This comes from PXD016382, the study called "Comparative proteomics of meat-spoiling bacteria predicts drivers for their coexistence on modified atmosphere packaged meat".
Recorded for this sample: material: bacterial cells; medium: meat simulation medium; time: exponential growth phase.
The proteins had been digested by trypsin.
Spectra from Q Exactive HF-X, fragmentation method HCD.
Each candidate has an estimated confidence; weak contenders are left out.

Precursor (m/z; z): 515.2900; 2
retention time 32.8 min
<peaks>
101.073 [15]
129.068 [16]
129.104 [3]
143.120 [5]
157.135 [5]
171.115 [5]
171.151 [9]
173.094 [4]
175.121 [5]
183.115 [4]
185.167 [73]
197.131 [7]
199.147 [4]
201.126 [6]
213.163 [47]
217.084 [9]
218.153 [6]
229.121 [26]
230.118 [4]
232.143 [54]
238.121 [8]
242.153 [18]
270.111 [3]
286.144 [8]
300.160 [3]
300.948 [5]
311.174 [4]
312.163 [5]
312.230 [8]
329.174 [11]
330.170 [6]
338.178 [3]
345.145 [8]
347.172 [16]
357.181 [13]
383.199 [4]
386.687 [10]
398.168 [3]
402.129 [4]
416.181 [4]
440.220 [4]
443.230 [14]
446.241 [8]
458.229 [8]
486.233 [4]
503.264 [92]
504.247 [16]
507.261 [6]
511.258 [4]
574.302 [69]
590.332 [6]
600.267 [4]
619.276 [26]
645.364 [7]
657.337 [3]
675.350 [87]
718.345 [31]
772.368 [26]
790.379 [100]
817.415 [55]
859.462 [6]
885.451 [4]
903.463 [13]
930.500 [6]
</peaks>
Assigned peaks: y2 +AK (218.153) | y5 +GND (504.247) | y6 +D (619.276) | y7 +V (718.345) | y8 +V (817.415) | y9 +I (930.500) | b2 +VI (213.163) | b3 +V (312.230) | y1-H2O (129.104) | y2-NH3 (201.126) | y5-H2O (486.233) | a2 (185.167) | internal-DGND (402.129)
Shortlist:
1) VIVVDGNDAK	99%
Modified residues: none
Formula: C44H76N12O16
Matched intensity: 27%
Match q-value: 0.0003
Probable second peptide in the scan: GALDTAGVDGR/2 at m/z 516.27, with b2 (129.068) | y1 (175.121) | y2 (232.143) | b3 (242.153) | y3 (347.172) | b4 (357.181) | y4 (446.241) | b5 (458.229) | y5 (503.264) | y6 (574.302) | y7 (675.350) | y8 (790.379) | y9 (903.463)